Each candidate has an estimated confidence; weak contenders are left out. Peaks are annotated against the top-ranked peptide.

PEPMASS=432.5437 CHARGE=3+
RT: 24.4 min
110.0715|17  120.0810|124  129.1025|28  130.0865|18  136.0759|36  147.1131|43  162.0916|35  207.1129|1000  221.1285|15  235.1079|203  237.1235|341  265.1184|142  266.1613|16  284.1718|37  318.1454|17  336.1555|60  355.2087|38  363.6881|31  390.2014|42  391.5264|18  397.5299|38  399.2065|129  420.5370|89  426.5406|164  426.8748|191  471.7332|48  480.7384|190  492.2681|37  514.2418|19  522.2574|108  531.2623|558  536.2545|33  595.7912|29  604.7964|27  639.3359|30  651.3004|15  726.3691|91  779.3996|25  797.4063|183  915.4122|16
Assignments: immonium H 110.0715, immonium F 120.0810, y1-H2O 129.1025, y1-NH3 130.0865, immonium Y 136.0759, y1 147.1131, a2 207.1129, b2 235.1079, internal TY-CO 237.1235, internal TY 265.1184, y2-H2O 266.1613, y2 284.1718, b3-H2O 318.1454, b3 336.1555, y3 355.2087, y6^2 363.6881, y7-H2O^2 390.2014, y7^2 399.2065, prec-H2O^3 426.5406, prec-H2O^3+i 426.8748, y8-H2O^2 471.7332, y8^2 480.7384, y4 492.2681, y9-H2O^2 522.2574, y9^2 531.2623, y10-H2O^2 595.7912, y10^2 604.7964, y5 639.3359, y6 726.3691, y7-H2O 779.3996, y7 797.4063
Best hit: SFTYASFHAHK, 0.99
Mods: none
Formula: C61H82N16O16
Calculated mass: 1294.6095 Da
Share of listed intensity explained: 94%
Backbone bonds with an ion: 10 of 10
Order not shown by the fragments: none

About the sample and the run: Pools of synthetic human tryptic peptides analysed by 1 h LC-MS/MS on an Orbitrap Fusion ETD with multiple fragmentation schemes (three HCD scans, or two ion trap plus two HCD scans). Sample details: run type: standard. How were the ions fragmented? By HCD. Origin: chemical peptide synthesis.